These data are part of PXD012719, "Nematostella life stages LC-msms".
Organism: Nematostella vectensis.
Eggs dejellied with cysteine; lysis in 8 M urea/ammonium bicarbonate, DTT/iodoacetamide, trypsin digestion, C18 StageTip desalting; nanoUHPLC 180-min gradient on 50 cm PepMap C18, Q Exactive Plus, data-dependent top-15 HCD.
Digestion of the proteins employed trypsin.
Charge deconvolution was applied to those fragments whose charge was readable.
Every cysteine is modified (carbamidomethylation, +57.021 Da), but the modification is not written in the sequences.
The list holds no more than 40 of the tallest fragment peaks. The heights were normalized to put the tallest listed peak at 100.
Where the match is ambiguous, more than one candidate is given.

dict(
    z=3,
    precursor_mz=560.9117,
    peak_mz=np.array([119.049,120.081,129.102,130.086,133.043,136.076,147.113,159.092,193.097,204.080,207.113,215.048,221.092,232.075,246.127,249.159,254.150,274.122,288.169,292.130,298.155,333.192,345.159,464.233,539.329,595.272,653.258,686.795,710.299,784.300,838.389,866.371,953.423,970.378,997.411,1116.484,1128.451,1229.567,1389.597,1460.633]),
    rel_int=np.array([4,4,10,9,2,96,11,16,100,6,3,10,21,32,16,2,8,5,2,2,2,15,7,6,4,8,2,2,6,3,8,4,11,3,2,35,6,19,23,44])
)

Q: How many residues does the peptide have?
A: The peptide has 13 residues.

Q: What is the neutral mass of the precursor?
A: 1679.713 Da, the result of (m/z minus 1.00728) times 3.

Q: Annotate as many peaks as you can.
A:
y1	147.113
y2	333.192
y3	464.233
y4	595.272
y5	710.299
y6	838.389
y7	953.423
y8	1116.484
y9	1229.567
y10	1389.597
y11	1460.633
b2	221.092
b3	292.130
y1-18	129.102
y1-17	130.086
y10-17^2	686.795
a2	193.097
int(AC-28)	204.080
int(AC)	232.075
int(CI-28)	246.127
int(CI)	274.122
int(ACI)	345.159
imm C(cam)	133.043
imm Y	136.076
imm W	159.092

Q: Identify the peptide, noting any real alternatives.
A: GYACIYDKDMMWK, probability 99%

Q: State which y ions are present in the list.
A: y1, y2, y3, y4, y5, y6, y7, y8, y9, y10 and y11.

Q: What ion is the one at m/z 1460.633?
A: m/z 1460.633 corresponds to y11, i.e. the last 11 residues (ACIYDKDMMWK), charge 1+.

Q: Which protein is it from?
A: ShKT domain-containing protein (NEMVEDRAFT_v1g238243, A7RH73), residues 81 to 93.